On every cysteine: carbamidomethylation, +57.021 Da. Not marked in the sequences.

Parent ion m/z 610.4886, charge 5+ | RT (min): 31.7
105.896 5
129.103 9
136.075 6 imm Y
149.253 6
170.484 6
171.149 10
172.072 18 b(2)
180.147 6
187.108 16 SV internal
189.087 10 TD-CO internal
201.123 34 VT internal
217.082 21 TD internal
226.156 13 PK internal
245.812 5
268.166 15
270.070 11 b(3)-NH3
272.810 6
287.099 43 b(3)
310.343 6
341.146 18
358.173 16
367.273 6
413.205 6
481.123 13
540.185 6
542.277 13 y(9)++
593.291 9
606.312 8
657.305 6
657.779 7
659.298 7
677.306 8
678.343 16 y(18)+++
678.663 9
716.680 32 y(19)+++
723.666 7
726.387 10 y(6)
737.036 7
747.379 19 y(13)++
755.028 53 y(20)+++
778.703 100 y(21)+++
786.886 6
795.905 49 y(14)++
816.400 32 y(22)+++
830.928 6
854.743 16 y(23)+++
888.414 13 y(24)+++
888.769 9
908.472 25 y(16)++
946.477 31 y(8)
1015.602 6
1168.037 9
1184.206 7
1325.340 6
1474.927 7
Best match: GNDVTDIADDGCPKPPEIAHGYVEHSVR
ID confidence: confident
Calculated mass: 3047.4043 Da
Share of listed intensity explained: 69%
Source protein: Haptoglobin (HP, P00738)
Residues: 22-49

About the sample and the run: Species of origin: Homo sapiens. Dissociation method: HCD.